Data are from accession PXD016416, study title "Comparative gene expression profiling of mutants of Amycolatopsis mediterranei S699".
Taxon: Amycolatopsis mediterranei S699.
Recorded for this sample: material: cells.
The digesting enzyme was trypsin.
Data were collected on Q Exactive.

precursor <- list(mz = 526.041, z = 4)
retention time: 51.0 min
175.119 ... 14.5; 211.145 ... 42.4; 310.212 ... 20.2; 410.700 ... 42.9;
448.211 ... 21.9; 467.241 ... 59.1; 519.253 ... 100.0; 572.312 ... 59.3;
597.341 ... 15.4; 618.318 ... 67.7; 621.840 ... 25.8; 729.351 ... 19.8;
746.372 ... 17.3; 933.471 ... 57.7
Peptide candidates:
1) HTTETHLIPLVLQVATGDR (99%)
Explained intensity: 97%
Bond coverage: 9 of 18
Organism: Amycolatopsis mediterranei
Precursor neutral mass: 2100.135 Da
Fragment assignments:
519.25: y5
618.32: y6
572.31: b10²⁺
467.24: b8²⁺
933.47: b8
410.70: b7²⁺
211.15: IP internal
621.84: b11²⁺
448.21: y4
310.21: PLV internal
729.35: y7-NH3
746.37: y7
175.12: y1